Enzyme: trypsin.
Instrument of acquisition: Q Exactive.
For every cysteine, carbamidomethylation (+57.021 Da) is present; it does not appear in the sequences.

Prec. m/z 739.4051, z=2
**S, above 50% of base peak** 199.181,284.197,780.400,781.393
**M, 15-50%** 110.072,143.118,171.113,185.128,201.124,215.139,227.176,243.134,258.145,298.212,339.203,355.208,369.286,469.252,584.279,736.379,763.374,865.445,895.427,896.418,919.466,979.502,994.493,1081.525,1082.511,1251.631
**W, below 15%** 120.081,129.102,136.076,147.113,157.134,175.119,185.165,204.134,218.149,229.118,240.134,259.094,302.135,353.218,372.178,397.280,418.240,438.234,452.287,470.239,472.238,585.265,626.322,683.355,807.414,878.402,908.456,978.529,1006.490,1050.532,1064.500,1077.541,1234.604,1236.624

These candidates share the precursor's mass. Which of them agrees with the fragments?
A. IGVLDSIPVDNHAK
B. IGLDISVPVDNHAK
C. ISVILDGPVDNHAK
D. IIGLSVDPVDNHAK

(D)

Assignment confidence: 99%
Explained peaks:
| m/z | ion |
|---|---|
| 199.181 | a2 |
| 284.197 | b3 |
| 780.400 | y7 |
| 227.176 | b2 |
| 1081.525 | y10 |
| 895.427 | y8 |
| 1251.631 | y12 |
| 469.252 | y4 |
| 584.279 | y5 |
| 369.286 | a4 |
| 143.118 | int(IG-CO) |
| 201.124 | y2-NH3 |
| 994.493 | y9 |
| 171.113 | int(IG) |
| 355.208 | y3 |
| 110.072 | imm H |
| 763.374 | y7-NH3 |
| 258.145 | int(GLS) |
| 147.113 | y1 |
| 129.102 | y1-H2O |
| 302.135 | int(SVD) |
| 240.134 | int(GLS-H2O) |
| 397.280 | b4 |
| 878.402 | y8-NH3 |
| 1064.500 | y10-NH3 |
| 1234.604 | y12-NH3 |
| 626.322 | y12++ |
| 218.149 | y2 |
Apparently also in the isolation window: IEEELGDAAIYAGK [z=2] - y2 204.134, b2 243.134, b3 372.178, y4 438.234, y9 865.445, y10 978.529